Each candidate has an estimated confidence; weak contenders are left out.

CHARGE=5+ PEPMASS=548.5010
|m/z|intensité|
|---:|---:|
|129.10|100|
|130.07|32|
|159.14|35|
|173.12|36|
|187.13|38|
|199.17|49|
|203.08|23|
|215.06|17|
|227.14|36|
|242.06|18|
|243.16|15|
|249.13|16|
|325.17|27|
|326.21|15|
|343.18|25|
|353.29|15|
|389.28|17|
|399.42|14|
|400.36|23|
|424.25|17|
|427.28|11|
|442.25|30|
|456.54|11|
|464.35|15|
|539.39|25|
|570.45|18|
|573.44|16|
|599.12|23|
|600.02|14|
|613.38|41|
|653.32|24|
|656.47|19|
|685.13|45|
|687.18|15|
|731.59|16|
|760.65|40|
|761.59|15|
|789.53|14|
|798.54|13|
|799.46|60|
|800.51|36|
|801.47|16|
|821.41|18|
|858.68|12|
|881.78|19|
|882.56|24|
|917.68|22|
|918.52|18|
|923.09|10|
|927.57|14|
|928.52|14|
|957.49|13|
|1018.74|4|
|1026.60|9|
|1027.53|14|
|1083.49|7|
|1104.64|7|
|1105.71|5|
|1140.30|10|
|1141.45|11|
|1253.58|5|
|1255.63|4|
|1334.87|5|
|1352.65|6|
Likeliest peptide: TGTTVPESIHSFIGDGLVKPEALNKK, firm, 99%
Modified residues: none | Monoisotopic mass: 2737.4650 Da | Error: +1.3 ppm | Share of listed intensity explained: 43% | Cleavages seen: 12 of 25 | Organism: Homo sapiens
Annotated peaks: [(129.10, "y1-H2O"), (159.14, "b2"), (242.06, "b3-H2O"), (343.18, "b4-H2O"), (389.28, "y3"), (400.36, "y7++"), (442.25, "b5-H2O"), (464.35, "y8++"), (539.39, "b6-H2O"), (570.45, "y10++"), (573.44, "y5"), (599.12, "y11++"), (656.47, "y12++ or y18+++"), (685.13, "y13++"), (760.65, "y21+++"), (799.46, "y7"), (858.68, "y16++"), (927.57, "y8"), (1026.60, "y9"), (1027.53, "y19++"), (1083.49, "b21++"), (1140.30, "y21++"), (1352.65, "b13-H2O")]

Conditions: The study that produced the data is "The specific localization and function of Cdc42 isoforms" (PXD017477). Organism: Homo sapiens. The protein sample was treated with trypsin for digestion. Instrument and fragmentation method: Orbitrap Fusion, HCD. MS2 resolution: low (0.5 m/z tolerance).